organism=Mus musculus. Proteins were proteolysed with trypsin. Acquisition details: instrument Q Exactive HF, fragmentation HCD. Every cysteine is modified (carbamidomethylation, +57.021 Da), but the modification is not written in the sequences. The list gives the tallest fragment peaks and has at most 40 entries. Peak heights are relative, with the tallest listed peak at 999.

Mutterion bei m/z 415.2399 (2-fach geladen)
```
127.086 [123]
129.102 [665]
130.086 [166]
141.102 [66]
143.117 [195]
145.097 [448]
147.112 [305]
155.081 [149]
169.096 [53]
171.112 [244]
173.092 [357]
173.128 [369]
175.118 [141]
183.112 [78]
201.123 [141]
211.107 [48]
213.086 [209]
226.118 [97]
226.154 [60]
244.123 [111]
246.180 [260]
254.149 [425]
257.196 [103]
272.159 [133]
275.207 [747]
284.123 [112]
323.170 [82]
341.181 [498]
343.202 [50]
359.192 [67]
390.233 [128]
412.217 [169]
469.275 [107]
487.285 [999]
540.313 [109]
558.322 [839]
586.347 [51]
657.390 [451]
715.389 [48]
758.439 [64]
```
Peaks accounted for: y1 at 147.112 | y2 at 275.207 | y3 at 390.233 | y4 at 487.285 | y5 at 558.322 | y6 at 657.390 | y7 at 758.439 | b2 at 173.092 | b3 at 272.159 | y1-H2O at 129.102 | y1-NH3 at 130.086 | y2-H2O at 257.196 | y4-H2O at 469.275 | y5-H2O at 540.313 | b2-H2O at 155.081 | b3-H2O at 254.149 | a2 at 145.097 | int AP-CO at 141.102 | int VA-CO at 143.117 | int AP at 169.096 | int VA at 171.112 | int TV-CO at 173.128 | int TV-H2O at 183.112 | int TV at 201.123 | int PD at 213.086 | int APD at 284.123 | int PDK at 341.181 | int APDK at 412.217
Leading candidate: ATVAPDKK
Confidence in the match: near certain
Theoretical neutral mass: 828.4705 Da | Error: -6.3 ppm | Share of listed intensity explained: 88% | Bonds covered: 7 of 7 | Taxon: Mus musculus | Observed mass: 828.465 Da